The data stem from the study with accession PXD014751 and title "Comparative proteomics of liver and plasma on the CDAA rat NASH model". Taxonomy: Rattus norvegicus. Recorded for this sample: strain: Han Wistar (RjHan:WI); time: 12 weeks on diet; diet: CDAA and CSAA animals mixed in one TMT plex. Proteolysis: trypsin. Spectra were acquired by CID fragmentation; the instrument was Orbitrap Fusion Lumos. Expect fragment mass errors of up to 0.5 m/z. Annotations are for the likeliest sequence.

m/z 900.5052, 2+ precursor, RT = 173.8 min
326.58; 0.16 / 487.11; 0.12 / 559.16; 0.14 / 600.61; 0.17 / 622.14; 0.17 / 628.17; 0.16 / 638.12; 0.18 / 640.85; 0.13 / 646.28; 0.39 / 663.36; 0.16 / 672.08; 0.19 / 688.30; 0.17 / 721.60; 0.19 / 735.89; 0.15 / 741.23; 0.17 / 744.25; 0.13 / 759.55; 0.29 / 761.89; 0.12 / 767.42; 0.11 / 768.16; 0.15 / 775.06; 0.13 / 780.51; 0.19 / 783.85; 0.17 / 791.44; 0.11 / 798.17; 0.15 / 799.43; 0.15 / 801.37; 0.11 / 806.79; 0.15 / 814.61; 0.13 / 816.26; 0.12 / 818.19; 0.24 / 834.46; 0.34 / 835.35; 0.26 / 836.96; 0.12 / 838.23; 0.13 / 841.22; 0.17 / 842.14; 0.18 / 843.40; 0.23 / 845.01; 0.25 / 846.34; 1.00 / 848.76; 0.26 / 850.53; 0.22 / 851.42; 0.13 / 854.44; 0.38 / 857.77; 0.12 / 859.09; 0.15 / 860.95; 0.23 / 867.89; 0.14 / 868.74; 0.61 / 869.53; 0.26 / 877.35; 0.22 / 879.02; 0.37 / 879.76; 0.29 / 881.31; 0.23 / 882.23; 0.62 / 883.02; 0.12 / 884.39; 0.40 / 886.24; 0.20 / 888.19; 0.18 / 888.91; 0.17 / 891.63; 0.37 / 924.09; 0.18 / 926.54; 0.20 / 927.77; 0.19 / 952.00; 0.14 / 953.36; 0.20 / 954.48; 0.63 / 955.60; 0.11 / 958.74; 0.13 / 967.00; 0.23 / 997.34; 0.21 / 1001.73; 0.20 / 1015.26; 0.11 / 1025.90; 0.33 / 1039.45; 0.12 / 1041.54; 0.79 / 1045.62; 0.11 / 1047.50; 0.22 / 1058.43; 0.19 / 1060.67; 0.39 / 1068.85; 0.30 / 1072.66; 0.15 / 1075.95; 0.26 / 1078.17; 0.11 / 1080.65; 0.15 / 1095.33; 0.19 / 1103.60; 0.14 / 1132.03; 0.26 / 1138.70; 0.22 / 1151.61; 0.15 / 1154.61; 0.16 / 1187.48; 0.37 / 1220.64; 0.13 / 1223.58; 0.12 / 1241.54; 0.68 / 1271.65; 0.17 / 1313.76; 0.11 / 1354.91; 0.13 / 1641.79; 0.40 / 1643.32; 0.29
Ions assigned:
* 487.11 = y4
* 954.48 = y8
* 1041.54 = y9
* 1154.61 = y10
* 1241.54 = y11
* 1354.91 = y12
* 721.60 = y13^2
* 559.16 = b3
* 646.28 = b4
* 759.55 = b5
* 846.34 = b6
* 1072.66 = b8
* 1313.76 = b10
* 1223.58 = y11-H2O
* 628.17 = b4-H2O
* 741.23 = b5-H2O
* 891.63 = precursor-H2O^2
* 955.60 = y8 iso1
Assignment: [TMT6plex]-ESISLSPEQLAQLR [0.99]
Modifications: a TMT 6/10/11-plex tag on the N-terminus
Mass error: -1.8 ppm
Matched intensity: 25%
Bonds covered: 8 of 13
Species: Rattus norvegicus
Observed mass: 1798.996 Da
Stretches of unproven order: P7-E8, Q9-L10, A11-R14